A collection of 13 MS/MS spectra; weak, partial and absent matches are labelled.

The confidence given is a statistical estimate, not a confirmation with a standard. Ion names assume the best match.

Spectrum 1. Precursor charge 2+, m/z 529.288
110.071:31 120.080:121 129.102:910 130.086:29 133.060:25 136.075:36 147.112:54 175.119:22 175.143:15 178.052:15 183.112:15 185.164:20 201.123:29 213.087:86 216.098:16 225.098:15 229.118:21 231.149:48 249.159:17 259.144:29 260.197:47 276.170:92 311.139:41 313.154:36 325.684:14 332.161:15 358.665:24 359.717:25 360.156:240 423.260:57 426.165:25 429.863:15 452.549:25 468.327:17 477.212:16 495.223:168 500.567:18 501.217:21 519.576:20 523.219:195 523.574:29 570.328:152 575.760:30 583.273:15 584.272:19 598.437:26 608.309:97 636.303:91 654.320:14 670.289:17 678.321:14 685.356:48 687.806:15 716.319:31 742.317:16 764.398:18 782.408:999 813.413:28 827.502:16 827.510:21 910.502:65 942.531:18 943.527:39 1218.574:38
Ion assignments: 147.11 y1 | 260.20 y2 | 423.26 y3 | 570.33 y4 | 685.36 y5 | 782.41 y6 | 910.50 y7 | 276.17 b2 | 129.10 y1-H2O | 130.09 y1-NH3 | 764.40 y6-H2O | 259.14 b2-NH3 | 360.16 PDF internal | 426.17 DFY internal | 523.22 PDFY internal | 636.30 PDFYL internal | 120.08 imm F | 136.08 imm Y
Match: FKPDFYLK, probability 0.99
Mods: none
Calculated mass: 1056.5644 Da
Stretches of unproven order: none

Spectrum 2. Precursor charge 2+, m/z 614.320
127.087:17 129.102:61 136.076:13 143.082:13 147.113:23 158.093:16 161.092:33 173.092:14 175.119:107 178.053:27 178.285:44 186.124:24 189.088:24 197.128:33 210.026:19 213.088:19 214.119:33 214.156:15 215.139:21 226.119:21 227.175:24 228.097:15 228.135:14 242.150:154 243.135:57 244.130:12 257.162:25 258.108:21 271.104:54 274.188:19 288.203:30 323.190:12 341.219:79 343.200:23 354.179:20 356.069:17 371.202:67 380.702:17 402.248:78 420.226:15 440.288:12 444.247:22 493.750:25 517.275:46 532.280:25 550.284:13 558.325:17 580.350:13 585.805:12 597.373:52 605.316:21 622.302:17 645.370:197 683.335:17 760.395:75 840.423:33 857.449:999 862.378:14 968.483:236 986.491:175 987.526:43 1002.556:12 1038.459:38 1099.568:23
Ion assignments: 175.12 y1 | 288.20 y2 | 402.25 y3 | 517.28 y4 | 645.37 y5 | 323.19 y5++ | 760.40 y6 | 380.70 y6++ | 857.45 y7 | 986.49 y8 | 493.75 y8++ | 1099.57 y9 | 585.81 y10++ | 242.15 b3 | 158.09 y1-NH3 | 840.42 y7-NH3 | 420.23 y7-H2O++ | 968.48 y8-H2O | 214.16 a3 | 605.32 p-H2O++ | 213.09 PD internal | 215.14 IE-CO internal | 228.14 NI internal | 243.14 IE internal | 244.13 DK internal | 683.34 PDKDNI internal
Match: GAIEPDKDNIR, probability 0.99
Mods: none
Calculated mass: 1226.6255 Da
Stretches of unproven order: none

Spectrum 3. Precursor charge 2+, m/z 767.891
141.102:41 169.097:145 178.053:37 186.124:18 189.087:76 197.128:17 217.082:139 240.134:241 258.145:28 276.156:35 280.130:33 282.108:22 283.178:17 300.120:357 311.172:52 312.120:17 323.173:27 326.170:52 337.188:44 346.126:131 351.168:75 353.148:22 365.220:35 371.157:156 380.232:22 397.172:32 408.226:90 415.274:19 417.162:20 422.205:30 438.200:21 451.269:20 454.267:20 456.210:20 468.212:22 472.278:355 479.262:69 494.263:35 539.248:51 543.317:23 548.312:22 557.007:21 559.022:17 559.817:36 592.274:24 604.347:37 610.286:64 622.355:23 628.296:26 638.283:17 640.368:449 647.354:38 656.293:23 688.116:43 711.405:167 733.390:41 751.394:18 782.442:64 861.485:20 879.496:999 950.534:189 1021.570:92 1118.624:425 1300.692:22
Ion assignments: 276.16 y2 | 472.28 y4 | 543.32 y5 | 640.37 y6 | 711.41 y7 | 782.44 y8 | 879.50 y9 | 950.53 y10 | 1021.57 y11 | 1118.62 y12 | 559.82 y12++ | 217.08 b2 | 346.13 b3 | 417.16 b4 | 656.29 b7 | 258.15 y2-H2O | 454.27 y4-H2O | 622.36 y6-H2O | 861.49 y9-H2O | 1300.69 y14-H2O | 638.28 b7-H2O | 189.09 a2 | 628.30 a7 | 141.10 AP-CO internal | 169.10 AP internal | 197.13 PV internal | 240.13 APA internal | 311.17 APAA internal | 326.17 PVE internal | 337.19 PAAP internal | 365.22 PAPV internal | 408.23 PAAPA internal | 479.26 PAAPAA internal | 494.26 PAPVE internal
Match: SET[Formyl]APAAPAAPAPVEK, probability 0.85
Mods: formylation on T3
Calculated mass: 1533.7675 Da
Stretches of unproven order: S1-E2, P13-V14, E15-K16

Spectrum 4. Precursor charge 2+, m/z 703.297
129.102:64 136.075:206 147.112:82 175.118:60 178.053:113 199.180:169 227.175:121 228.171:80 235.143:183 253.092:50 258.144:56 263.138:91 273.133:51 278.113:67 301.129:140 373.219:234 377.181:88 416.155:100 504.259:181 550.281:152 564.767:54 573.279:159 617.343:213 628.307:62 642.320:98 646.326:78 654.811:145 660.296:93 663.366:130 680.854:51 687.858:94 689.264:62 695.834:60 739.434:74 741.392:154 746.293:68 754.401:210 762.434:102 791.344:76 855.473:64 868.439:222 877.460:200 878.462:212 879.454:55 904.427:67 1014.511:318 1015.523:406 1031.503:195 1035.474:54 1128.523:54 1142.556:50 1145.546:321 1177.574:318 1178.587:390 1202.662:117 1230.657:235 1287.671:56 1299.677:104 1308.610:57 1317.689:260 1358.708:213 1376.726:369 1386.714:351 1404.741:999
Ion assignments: 660.30 y6 | 689.26 b5 | 746.29 b6 | 136.08 imm Y
Match: YC[Carbamidomethyl]HEVGPC[Carbamidomethyl]AEAL, probability 0.35

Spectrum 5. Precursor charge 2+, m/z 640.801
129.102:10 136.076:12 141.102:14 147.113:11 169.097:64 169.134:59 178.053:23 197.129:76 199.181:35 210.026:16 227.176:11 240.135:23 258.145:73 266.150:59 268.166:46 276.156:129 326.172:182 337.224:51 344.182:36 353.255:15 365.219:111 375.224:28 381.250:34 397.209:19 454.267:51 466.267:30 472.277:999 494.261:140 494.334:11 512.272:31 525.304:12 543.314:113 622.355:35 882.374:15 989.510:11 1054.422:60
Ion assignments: 147.11 y1 | 882.37 y7 | 1054.42 y9 | 227.18 b2 | 129.10 y1-H2O | 199.18 a2
Match: LLGDFQQS[Formyl]C[Carbamidomethyl]GK, probability 0.35

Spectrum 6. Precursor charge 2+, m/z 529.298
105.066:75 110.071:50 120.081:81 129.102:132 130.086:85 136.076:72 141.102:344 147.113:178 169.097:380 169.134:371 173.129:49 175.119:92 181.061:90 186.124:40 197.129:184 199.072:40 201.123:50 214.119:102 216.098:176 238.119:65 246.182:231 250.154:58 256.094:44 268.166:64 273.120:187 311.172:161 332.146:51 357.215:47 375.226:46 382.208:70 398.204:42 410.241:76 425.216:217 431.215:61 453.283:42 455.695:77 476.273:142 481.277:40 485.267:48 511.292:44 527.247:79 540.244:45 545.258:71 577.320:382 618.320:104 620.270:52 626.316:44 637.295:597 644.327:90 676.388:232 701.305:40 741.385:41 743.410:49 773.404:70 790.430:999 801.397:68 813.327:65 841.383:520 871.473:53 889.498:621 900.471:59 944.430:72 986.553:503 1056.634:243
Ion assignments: 147.11 y1 | 246.18 y2 | 375.23 y3 | 476.27 y4 | 577.32 y5 | 676.39 y6 | 790.43 y7 | 889.50 y8 | 986.55 y9 | 169.10 b2 | 268.17 b3 | 382.21 b4 | 481.28 b5 | 129.10 y1-H2O | 130.09 y1-NH3 | 357.22 y3-H2O | 773.40 y7-NH3 | 485.27 y9-NH3++ | 250.15 b3-H2O | 141.10 a2 | 453.28 a5 | 169.13 PV-CO internal | 173.13 VT-CO internal | 186.12 VN-CO internal | 197.13 PV internal | 201.12 VT internal | 214.12 VN internal | 311.17 PVN internal | 332.15 TTE internal | 410.24 PVNV internal | 431.22 VTTE internal
Match: APVNVTTEVK, probability 0.99
Mods: none
Calculated mass: 1056.5815 Da
Stretches of unproven order: none

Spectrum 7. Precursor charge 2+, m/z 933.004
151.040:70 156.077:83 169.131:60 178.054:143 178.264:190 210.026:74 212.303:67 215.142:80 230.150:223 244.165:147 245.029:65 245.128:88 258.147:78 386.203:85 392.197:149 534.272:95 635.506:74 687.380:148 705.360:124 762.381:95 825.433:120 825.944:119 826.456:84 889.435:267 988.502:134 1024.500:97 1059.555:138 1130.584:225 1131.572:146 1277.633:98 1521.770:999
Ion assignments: 687.38 y6 | 889.44 y8 | 988.50 y9 | 1059.56 y10 | 1130.58 y11 | 1277.63 y12 | 1521.77 y14 | 825.43 y15++ | 215.14 b2 | 258.15 y2-NH3 | 386.20 y3-NH3 | 230.15 TK internal | 245.13 PF internal | 392.20 PFF internal | 534.27 PFFAA internal
Match: ITKPFFAAVSDGQVQQK as its M+1 isotope, probability 0.99
Mods: none
Calculated mass: 1862.9890 Da
Stretches of unproven order: I1-T2, P4-F5, S10-D11, G12-K17

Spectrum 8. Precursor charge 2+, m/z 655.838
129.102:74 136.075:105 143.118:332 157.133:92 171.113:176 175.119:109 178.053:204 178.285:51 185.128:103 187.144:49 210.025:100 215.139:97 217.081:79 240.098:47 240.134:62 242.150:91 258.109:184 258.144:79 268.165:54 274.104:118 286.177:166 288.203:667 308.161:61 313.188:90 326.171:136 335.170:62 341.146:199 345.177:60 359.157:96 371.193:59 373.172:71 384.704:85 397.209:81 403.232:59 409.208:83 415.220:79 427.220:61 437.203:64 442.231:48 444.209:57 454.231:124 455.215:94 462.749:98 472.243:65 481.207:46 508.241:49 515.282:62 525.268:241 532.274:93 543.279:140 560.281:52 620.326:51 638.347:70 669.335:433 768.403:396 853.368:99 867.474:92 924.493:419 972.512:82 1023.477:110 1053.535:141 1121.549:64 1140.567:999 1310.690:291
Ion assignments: 175.12 y1 | 288.20 y2 | 403.23 y3 | 532.27 y4 | 669.34 y5 | 768.40 y6 | 384.70 y6++ | 867.47 y7 | 924.49 y8 | 462.75 y8++ | 1053.54 y9 | 1140.57 y10 | 620.33 y11++ | 171.11 b2 | 258.14 b3 | 444.21 b5 | 543.28 b6 | 1023.48 b10 | 454.23 y8-NH3++ | 240.13 b3-H2O | 525.27 b6-H2O | 143.12 a2 | 515.28 a6 | 217.08 SE internal | 274.10 SEG internal | 373.17 VSEG internal | 481.21 VHED internal
Match: AVSEGVVHEDLR, probability 0.99
Mods: none
Calculated mass: 1309.6626 Da
Stretches of unproven order: none

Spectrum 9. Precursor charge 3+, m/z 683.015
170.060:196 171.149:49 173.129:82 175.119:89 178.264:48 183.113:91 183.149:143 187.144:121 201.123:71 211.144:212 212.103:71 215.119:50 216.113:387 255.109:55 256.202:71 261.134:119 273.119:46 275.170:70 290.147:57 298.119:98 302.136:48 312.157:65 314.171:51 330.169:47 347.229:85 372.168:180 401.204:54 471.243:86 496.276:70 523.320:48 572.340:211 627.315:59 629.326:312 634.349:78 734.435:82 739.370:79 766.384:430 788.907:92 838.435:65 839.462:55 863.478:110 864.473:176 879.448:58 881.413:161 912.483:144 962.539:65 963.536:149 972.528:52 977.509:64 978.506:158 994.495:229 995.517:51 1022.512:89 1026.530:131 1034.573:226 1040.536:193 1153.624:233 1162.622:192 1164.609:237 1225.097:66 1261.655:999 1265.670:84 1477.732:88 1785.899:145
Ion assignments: 175.12 y1 | 290.15 y2 | 629.33 y5 | 766.38 y6 | 881.41 y7 | 994.50 y8 | 1164.61 y10 | 1261.66 y11 | 1477.73 y13 | 739.37 y13++ | 788.91 y14++ | 838.44 y15++ | 372.17 b2 | 879.45 b15++ | 273.12 y2-NH3 | 1785.90 y16-H2O | 216.11 a1 | 183.15 PL-CO internal | 211.14 PL internal | 314.17 VVD internal | 496.28 PGILD internal
Match: [Carbamidomethyl]-WQVVDTPGILDHPLEDR, probability 0.65

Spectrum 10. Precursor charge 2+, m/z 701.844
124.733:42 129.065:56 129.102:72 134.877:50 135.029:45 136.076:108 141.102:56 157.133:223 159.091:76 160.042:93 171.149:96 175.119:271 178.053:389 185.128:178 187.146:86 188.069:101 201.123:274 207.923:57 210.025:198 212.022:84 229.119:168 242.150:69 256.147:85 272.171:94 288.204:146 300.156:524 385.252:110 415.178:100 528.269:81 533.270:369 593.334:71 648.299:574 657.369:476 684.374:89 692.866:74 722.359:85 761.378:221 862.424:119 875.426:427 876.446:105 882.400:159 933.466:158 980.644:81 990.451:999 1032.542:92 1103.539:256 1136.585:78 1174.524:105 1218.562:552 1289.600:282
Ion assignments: 175.12 y1 | 272.17 y2 | 533.27 y5 | 648.30 y6 | 761.38 y7 | 875.43 y8 | 990.45 y9 | 1103.54 y10 | 1218.56 y11 | 1289.60 y12 | 185.13 b2 | 300.16 b3 | 528.27 b5 | 157.13 a2 | 201.12 DL-CO internal | 229.12 DL internal
Match: IADLDNLDSSSPR, probability 0.99
Mods: none
Calculated mass: 1401.6736 Da
Stretches of unproven order: none

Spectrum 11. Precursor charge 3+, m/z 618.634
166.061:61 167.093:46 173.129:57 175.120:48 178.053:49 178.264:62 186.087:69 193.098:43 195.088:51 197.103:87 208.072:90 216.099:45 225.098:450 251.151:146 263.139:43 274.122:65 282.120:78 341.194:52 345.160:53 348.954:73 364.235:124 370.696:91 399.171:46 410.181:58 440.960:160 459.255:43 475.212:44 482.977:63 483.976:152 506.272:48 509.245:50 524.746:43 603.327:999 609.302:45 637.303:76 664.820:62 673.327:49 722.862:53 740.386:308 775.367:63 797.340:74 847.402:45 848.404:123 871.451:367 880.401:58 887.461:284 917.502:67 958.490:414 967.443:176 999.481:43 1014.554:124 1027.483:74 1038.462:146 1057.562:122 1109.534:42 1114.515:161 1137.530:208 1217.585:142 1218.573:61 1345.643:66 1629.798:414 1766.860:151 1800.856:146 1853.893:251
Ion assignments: 263.14 y2 | 506.27 y4 | 603.33 y5 | 740.39 y6 | 370.70 y6++ | 887.46 y7 | 958.49 y8 | 1057.56 y9 | 1217.59 y10 | 609.30 y10++ | 1345.64 y11 | 673.33 y11++ | 722.86 y12++ | 1629.80 y14 | 1766.86 y15 | 225.10 b2 | 282.12 b3 | 410.18 b4 | 509.25 b5 | 637.30 b6 | 797.34 b7 | 399.17 b7++ | 967.44 b9 | 1114.52 b10 | 664.82 y11-NH3++ | 197.10 a2 | 1853.89 p | 167.09 HG-CO internal | 186.09 GQ internal | 195.09 HG internal | 341.19 PSR internal
Match: SHGQVQC[Carbamidomethyl]VAFHPSRPF, probability 0.99
Mods: carbamidomethylation on C7
Calculated mass: 1852.8791 Da
Stretches of unproven order: S13-R14, P15-F16

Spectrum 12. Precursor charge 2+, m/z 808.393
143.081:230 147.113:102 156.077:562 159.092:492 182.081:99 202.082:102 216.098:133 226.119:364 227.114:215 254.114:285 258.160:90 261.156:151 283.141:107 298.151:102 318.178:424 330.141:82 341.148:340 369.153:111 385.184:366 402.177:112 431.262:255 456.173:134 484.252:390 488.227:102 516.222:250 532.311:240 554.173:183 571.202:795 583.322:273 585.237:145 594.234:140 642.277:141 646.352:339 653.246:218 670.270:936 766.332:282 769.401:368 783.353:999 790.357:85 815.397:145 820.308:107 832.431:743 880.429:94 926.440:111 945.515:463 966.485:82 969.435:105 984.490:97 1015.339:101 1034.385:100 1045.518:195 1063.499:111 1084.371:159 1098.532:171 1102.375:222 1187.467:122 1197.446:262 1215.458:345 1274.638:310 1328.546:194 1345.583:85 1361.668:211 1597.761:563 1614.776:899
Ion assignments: 147.11 y1 | 431.26 y4 | 532.31 y5
Match: HDSPSTATSTVTGNLK, probability 0.20; else DGQVHLFEHILNGH, probability 0.15
More than one peptide fits the precursor and some of the fragments.

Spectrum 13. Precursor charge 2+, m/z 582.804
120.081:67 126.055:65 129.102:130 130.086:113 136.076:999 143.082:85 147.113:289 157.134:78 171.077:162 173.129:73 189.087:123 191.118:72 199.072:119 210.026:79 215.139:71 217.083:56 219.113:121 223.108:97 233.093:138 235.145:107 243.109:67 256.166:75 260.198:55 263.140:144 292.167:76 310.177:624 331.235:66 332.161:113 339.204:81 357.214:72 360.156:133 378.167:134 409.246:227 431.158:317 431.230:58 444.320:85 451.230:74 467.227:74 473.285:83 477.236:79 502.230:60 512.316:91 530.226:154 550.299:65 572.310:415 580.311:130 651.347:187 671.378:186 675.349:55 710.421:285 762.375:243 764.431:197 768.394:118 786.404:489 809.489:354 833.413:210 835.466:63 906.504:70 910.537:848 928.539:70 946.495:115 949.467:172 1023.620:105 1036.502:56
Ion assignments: 473.29 y4 | 675.35 y6 | 762.38 y7 | 833.41 y8 | 946.50 y9 | 219.11 b2 | 191.12 a2 | 120.08 imm F
Match: FALASSDGQLR, probability 0.85
Mods: none
Calculated mass: 1163.5935 Da
Stretches of unproven order: F1-A2, S6-D7, G8-R11

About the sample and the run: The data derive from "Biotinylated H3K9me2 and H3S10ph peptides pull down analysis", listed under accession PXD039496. Species of origin: Mus musculus. Protease: trypsin. Instrument: Orbitrap Fusion Lumos. Peaks come from MaxQuant's processed lists, in which most multiply charged fragments are given as 1+.